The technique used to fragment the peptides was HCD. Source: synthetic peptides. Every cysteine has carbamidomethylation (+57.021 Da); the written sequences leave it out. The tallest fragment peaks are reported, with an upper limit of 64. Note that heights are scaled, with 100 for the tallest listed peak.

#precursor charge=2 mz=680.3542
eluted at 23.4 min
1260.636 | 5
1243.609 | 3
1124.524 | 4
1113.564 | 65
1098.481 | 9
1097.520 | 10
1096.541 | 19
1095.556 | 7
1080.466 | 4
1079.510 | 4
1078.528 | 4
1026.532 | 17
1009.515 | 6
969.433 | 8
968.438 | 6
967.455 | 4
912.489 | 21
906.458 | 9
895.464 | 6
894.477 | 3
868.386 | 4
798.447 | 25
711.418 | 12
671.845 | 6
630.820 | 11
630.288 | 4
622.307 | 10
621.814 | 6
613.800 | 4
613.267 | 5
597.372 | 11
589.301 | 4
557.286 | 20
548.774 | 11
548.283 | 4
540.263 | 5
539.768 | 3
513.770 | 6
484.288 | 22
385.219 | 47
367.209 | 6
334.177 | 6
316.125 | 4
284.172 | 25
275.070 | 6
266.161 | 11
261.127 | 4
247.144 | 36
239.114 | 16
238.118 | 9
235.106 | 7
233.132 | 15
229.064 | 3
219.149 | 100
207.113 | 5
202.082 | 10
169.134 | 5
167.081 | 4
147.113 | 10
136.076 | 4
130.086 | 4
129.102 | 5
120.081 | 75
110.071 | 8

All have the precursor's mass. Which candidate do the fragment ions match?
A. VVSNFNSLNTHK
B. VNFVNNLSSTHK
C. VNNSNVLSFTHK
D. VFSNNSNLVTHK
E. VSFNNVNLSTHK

Option D. The counts of b and y ions that match are 5 for A, 5 for B, 5 for C, 16 for D and 10 for E.

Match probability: 0.99
What each peak is: 219.15 (a2); 120.08 (imm(F)); 1113.56 (y10); 385.22 (y3); 247.14 (b2); 284.17 (y2); 798.45 (y7); 484.29 (y4); 912.49 (y8); 557.29 (y10^2); 1096.54 (y10-NH3); 1026.53 (y9); 239.11 (int TH); 711.42 (y6); 597.37 (y5); 630.82 (y11^2); 266.16 (y2-H2O); 548.77 (y10-NH3^2); 202.08 (int SN); 622.31 (y11-NH3^2); 147.11 (y1); 110.07 (imm(H)); 235.11 (int FS); 1095.56 (y10-H2O); 367.21 (y3-H2O); 895.46 (y8-NH3); 513.77 (y9^2); 334.18 (b3); 671.85 (precursor-NH3^2); 1009.52 (y9-NH3); 621.81 (y11-H2O^2); 207.11 (int FS-CO); 1260.64 (y11); 129.10 (y1-H2O); 130.09 (y1-NH3); 316.13 (int SNN); 548.28 (y10-H2O^2); 894.48 (y8-H2O); 1243.61 (y11-NH3)